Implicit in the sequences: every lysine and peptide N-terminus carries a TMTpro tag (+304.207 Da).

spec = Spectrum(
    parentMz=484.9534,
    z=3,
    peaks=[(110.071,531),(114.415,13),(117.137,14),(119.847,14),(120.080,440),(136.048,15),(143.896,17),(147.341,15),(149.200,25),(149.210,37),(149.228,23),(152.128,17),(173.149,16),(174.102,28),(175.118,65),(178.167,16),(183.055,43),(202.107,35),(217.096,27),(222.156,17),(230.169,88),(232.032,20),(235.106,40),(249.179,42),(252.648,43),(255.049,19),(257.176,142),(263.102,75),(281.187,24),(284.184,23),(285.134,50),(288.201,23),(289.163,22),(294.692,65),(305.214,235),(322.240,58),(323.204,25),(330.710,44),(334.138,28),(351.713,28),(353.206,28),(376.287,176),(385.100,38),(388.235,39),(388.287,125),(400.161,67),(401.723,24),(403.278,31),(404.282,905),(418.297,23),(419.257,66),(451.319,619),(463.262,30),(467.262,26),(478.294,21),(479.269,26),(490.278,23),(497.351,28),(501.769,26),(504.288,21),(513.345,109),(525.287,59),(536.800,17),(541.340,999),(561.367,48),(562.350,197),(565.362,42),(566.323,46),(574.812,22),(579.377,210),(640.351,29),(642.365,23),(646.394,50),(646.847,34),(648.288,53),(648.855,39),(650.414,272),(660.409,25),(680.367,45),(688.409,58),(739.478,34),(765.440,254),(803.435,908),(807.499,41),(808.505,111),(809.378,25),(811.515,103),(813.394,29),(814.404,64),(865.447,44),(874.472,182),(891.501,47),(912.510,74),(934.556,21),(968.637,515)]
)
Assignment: VHFDAQK
Assignment confidence: secure, 99%
Calculated mass: 1451.8382 Da; Share of listed intensity explained: 68%; Cleavages seen: 6 of 6; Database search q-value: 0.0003; Neutral mass: 1451.838 Da; Residues whose order the peaks leave open: none
Explained peaks: imm(H) (110.071), imm(F) (120.080), int. FD-CO (235.106), int. FD (263.102), int. HF (285.134), tag ion (305.214), int. FDA (334.138), a1 (376.287), int. HFD (400.161), b1 (404.282), y1 (451.319), b6++ (501.769), a2 (513.345), y6++ (525.287), b2 (541.340), y2-H2O (561.367), y2-NH3 (562.350), y2 (579.377), y3 (650.414), a3 (660.409), b3 (688.409), y4 (765.440), b4 (803.435), b5 (874.472), y5 (912.510)

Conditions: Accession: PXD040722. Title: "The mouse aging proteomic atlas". Derived from Mus musculus. Sample details: strain: C57BL/6J; genotype: wild type; mixed in run: ages 6, 15, 24 and 30 months. Peptides were generated by digestion with trypsin. Which instrument? Orbitrap Fusion Lumos.